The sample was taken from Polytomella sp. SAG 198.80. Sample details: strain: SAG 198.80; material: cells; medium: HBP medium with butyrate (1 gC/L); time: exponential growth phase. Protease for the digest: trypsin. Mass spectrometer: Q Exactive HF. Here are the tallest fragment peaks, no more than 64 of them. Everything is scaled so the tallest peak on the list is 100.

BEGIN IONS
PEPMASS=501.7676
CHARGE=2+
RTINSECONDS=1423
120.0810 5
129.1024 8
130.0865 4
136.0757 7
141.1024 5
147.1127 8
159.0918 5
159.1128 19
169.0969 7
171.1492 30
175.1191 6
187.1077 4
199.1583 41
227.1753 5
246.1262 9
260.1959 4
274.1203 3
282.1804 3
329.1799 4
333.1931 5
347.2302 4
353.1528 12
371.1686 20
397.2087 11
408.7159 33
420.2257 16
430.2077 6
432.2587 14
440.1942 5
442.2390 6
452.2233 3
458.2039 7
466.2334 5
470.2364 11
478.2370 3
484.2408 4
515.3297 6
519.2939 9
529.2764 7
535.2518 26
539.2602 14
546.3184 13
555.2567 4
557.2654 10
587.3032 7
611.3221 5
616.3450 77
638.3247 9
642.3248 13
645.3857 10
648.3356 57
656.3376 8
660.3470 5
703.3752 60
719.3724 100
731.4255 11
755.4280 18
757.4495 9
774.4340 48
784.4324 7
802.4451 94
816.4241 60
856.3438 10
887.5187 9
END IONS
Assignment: SVPAIDSWK
Conf.: 99%
Also possible: none in contention
Mods: none; Elemental formula: C46H71N11O14; Explained intensity: 35%; Backbone bonds with an ion: 7 of 8; Source protein: Phosphoserine aminotransferase (PPAR00522_LOCUS22059, A0A7S0VRF6); Position in protein: 160-168; Observed mass: 1001.521 Da; Order taken from the database: S1-V2
Identified fragments:
m/z 719.3724: y6
m/z 816.4241: y7
m/z 648.3356: y5
m/z 408.7159: y7^2+
m/z 535.2518: y4
m/z 159.1128: a2
m/z 420.2257: y3
m/z 397.2087: int PAID
m/z 129.1024: y1-H2O
m/z 147.1127: y1
m/z 169.0969: b2-H2O
m/z 333.1931: y2
m/z 159.0918: imm W
m/z 187.1077: b2
m/z 484.2408: int PAIDS
m/z 130.0865: y1-NH3
m/z 282.1804: int PAI